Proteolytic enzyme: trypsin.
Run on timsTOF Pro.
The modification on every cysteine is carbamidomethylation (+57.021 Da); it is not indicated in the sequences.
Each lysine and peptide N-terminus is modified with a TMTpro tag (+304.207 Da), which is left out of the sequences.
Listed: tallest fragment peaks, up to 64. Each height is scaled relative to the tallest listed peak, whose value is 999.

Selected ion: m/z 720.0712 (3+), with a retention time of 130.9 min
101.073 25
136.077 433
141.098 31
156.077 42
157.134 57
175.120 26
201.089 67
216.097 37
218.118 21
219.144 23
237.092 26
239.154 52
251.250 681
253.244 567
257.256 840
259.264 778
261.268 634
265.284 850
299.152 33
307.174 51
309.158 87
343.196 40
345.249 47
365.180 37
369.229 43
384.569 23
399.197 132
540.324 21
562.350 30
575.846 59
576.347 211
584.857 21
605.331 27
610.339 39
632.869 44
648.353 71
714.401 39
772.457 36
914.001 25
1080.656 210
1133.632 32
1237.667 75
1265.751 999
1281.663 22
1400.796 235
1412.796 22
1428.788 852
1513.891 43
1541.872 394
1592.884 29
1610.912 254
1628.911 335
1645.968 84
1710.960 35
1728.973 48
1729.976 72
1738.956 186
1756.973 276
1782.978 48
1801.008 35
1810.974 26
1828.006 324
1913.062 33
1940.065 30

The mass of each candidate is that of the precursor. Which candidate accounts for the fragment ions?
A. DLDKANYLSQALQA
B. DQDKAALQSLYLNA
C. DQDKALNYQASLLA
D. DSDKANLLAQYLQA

Choice A, DLDKANYLSQALQA. Looking at matched b and y ions, we get 10 for A, 2 for B, 2 for C and 2 for D.

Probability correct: 99%
Peak labels:
y13	1738.956
b3	648.353
b4	1080.656
b5^2	576.347
b6	1265.751
b7	1428.788
b8	1541.872
b9	1628.911
b10	1756.973
b11	1828.006
y2-NH3	201.089
b9-H2O	1610.912
b11-NH3	1810.974
a7	1400.796
a8	1513.891
a10	1728.973
prec-NH3^3	714.401
internal SQ	216.097
imm(Y)	136.077
a10+i	1729.976